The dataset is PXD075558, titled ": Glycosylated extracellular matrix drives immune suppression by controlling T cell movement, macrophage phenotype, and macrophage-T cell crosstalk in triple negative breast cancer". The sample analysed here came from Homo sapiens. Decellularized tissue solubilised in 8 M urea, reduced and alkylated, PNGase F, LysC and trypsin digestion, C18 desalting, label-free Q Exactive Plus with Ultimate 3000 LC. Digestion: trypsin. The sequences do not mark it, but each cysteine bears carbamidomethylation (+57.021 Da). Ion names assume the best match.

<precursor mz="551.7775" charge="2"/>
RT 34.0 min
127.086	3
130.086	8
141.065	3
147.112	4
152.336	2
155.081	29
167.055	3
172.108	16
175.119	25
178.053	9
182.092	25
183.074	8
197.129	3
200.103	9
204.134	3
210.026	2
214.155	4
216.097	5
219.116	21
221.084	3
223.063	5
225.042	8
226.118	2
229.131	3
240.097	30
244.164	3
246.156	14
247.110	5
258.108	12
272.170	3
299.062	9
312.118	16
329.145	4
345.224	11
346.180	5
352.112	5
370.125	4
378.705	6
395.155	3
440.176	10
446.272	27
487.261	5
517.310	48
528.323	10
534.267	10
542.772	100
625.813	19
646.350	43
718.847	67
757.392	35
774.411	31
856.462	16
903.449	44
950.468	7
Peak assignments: 172.108 a(2), 175.119 y(1), 182.092 b(2)-H2O, 183.074 b(2)-NH3, 200.103 b(2), 229.131 y(2)-NH3, 240.097 int. EQ-H2O, 246.156 y(2), 258.108 int. EQ, 312.118 b(3)-NH3, 329.145 b(3), 345.224 y(3), 378.705 y(7)-H2O^2, 440.176 b(4)-NH3, 446.272 y(4), 517.310 y(5), 542.772 precursor-H2O^2, 646.350 y(6), 774.411 y(7), 903.449 y(8)
Potential peptides:
- QAEQEATVAR 0.99
Modified residues: none
Calculated monoisotopic mass: 1101.5415 Da
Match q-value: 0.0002
Species: Homo sapiens
Residues whose order the peaks leave open: Q1-A2